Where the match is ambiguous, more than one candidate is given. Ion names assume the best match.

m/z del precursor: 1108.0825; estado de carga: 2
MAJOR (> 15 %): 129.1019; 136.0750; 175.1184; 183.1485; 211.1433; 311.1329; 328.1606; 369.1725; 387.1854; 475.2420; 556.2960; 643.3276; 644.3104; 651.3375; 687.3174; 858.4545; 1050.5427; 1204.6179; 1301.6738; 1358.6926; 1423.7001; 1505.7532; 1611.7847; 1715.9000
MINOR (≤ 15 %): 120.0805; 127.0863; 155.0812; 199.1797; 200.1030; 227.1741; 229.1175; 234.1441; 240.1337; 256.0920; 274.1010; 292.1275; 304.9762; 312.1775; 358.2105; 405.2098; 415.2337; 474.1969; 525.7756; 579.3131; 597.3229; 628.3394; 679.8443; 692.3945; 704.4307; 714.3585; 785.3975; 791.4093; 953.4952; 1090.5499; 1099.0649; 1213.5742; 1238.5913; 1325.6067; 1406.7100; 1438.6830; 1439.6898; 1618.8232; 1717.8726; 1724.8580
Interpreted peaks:
ion	m/z
y14	1358.6926
y13++	651.3375
y13	1301.6738
y12	1204.6179
y1	175.1184
y17++	858.4545
y17	1715.9000
y15	1505.7532
y10	1050.5427
internal-PL	211.1433
internal-PL-CO	183.1485
y5	643.3276
y4	556.2960
internal-LN(deam)GT	387.1854
internal-GP	155.0812
a2	199.1797
y14++	679.8443
y9	953.4952
y6	714.3585
F immonium	120.0805
internal-PLF	358.2105
y7	785.3975
p-H2O++	1099.0649
y11-NH3	1090.5499
b2	227.1741
internal-N(deam)GT	274.1010
y2	312.1775
b6-H2O	579.3131
internal-GP-CO	127.0863
internal-PLFG	415.2337
b7-H2O	692.3945
internal-PAA	240.1337
b6	597.3229
internal-LN(deam)	229.1175
internal-N(deam)GT-H2O	256.0920
y16	1618.8232
Peptide matches:
1. LLN(deam)GTPLFGPPGPPAAASPFHR	95%
Modified residues: deamidation on N3; Formula: C104H155N27O27; Calculated mass: 2214.1586 Da; Bonds covered: 15 of 21; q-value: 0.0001; Protein: Inter-alpha-trypsin inhibitor heavy chain H4 (ITIH4, Q3T052); Taxon: Bos taurus; Order taken from the database: N3-T5, P11-G12, P14-A15, P19-F20

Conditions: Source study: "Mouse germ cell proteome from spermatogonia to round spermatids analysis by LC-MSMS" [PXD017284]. Source organism: Mus musculus. Experimental condition: material: male germ cells; fraction: fraction 5. Cleaved with trypsin. The mass spectrometer used was Q Exactive HF, with HCD as the fragmentation method.